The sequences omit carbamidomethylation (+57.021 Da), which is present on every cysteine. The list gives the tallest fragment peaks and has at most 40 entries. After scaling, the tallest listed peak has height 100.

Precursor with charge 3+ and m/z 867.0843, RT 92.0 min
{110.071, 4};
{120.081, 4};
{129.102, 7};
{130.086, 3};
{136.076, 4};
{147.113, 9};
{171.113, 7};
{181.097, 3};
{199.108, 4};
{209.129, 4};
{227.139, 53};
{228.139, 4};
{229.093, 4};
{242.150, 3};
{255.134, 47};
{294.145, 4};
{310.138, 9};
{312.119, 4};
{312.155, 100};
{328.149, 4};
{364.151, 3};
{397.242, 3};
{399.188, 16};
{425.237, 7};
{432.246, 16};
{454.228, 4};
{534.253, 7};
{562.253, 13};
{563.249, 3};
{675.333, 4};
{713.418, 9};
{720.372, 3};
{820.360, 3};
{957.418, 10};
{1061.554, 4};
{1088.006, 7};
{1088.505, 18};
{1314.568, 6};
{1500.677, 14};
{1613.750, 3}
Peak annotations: 147.11 [y1], 432.25 [y4], 820.36 [y8], 957.42 [y9], 1314.57 [y12], 1500.68 [y14], 1613.75 [y15], 1088.01 [y20^2], 255.13 [b2], 312.16 [b3], 425.24 [b4], 129.10 [y1-H2O], 130.09 [y1-NH3], 294.15 [b3-H2O], 227.14 [a2], 397.24 [a4], 171.11 [LG internal], 181.10 [PT-H2O internal], 199.11 [PT internal], 310.14 [PTE-H2O internal], 328.15 [PTE internal], 364.15 [EAY internal], 399.19 [PTEA internal], 562.25 [PTEAY internal], 675.33 [PTEAYI internal], 110.07 [immonium H], 136.08 [immonium Y]
Possible peptides:
- (+26)-DLGLPTEAYISVEEVHDDGTPTSK [0.35]

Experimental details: The sample was sourced from Homo sapiens. Enzymatic digestion was performed using trypsin. Data were collected with HCD fragmentation on Q Exactive.